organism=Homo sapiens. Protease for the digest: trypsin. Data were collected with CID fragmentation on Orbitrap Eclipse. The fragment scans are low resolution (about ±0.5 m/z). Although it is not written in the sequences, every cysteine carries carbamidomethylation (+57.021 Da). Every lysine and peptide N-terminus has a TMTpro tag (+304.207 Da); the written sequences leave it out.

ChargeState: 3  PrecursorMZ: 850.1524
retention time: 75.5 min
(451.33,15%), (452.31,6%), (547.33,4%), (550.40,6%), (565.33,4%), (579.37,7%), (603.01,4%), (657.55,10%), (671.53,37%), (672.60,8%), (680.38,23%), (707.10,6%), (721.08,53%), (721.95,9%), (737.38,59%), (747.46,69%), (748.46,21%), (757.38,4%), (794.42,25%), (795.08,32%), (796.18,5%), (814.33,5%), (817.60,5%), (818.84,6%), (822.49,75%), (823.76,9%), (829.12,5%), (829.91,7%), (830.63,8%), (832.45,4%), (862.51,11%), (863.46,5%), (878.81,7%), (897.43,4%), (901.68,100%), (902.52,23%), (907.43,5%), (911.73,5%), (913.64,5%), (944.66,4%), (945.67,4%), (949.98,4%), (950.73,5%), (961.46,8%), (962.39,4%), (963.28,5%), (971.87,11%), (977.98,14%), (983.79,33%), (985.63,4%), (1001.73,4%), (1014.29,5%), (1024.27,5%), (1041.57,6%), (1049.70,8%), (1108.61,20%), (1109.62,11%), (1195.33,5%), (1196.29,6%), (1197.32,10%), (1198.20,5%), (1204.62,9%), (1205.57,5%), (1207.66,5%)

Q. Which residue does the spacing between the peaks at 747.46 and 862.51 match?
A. The peaks are 115.05 apart, matching aspartate (D) with residue mass 115.03.

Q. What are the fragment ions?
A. y1 +K 451.33, y3 +GA 579.37, y5 +PA 747.46, y6 +D 862.51, y7 +V 961.46, y8 +F 1108.61, y9 +V 1207.66, y16^2 1001.73, b2 +EL 547.33, b4 +PL 757.38, b6 +GV 913.64, b7 +Q 1041.57, b8 +Y 1204.62, b9^2 +H 671.53, b10^2 +V 721.08, b11^2 +F 794.42, b13^2 +VD 901.68, b14^2 +P 949.98, b15^2 +A 985.63, y5 13C 748.46, y6 13C 863.46, y7 13C 962.39, y8 13C 1109.62, b8 13C 1205.57

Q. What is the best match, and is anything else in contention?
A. ELPLGVQYHVFVDPAGAK
Certainty: 99%